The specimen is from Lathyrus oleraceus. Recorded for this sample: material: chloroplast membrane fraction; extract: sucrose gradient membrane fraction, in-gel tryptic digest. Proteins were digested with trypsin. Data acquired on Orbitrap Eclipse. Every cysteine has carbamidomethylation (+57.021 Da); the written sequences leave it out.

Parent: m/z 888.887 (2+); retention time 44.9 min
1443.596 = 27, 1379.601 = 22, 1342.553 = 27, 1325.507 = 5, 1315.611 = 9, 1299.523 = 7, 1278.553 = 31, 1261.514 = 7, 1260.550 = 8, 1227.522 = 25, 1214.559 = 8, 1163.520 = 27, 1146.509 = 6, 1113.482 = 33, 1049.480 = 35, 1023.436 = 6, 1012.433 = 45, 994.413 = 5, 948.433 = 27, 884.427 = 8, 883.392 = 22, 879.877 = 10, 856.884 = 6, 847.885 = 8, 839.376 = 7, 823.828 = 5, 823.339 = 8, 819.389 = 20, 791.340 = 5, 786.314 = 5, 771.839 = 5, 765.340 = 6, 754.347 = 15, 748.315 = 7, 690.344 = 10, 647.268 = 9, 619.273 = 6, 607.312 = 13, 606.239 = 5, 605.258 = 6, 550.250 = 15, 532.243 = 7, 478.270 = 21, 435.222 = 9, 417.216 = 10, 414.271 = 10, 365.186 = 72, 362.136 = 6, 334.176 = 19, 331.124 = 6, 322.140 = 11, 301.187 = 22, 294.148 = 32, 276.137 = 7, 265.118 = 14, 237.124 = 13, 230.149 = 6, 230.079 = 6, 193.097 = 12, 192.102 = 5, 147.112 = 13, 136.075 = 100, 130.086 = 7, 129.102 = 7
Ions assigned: {"y1": 147.11, "y2": 294.15, "y3": 365.19, "y4": 478.27, "y5": 607.31, "y6": 754.35, "y7": 883.39, "y8": 1012.43, "y9": 1113.48, "y10": 1227.52, "y11": 1342.55, "y12": 1443.60, "b3": 334.18, "b4": 435.22, "b5": 550.25, "b7": 765.34, "b9": 1023.44, "y1-H2O": 129.10, "y1-NH3": 130.09, "y2-CH4SO": 230.15, "y2-H2O": 276.14, "y3-CH4SO": 301.19, "y4-CH4SO": 414.27, "y6-CH4SO": 690.34, "y7-CH4SO": 819.39, "y8-CH4SO": 948.43, "y8-H2O": 994.41, "y9-CH4SO": 1049.48, "y10-CH4SO": 1163.52, "y10-H2O 2+": 605.26, "y11-CH4SO": 1278.55, "y12-CH4SO": 1379.60, "y14-H2O 2+": 823.34, "y14-NH3 2+": 823.83, "b4-H2O": 417.22, "b5-H2O": 532.24, "b6-NH3": 647.27, "b7-NH3": 748.32, "p-CH4SO 2+": 856.88, "p-H2O 2+": 879.88, "DN internal": 230.08, "YT-CO internal": 237.12, "YT internal": 265.12, "GYT internal": 322.14, "TDN internal": 331.12, "imm. Y": 136.08}
Best hit: LGYTDNTEEM[Oxidation]EIAM[Oxidation]K (prob. 0.99)
Modifications: oxidation on M10 and oxidation on M14; Formula: C73H117N17O30S2; Monoisotopic mass: 1775.7594 Da; Intensity explained: 87%; From protein: Uncharacterized protein (KIW84_020886, A0A9D5B382); Residues: 427-441; Taxon: Pisum sativum; Precursor neutral mass: 1775.759 Da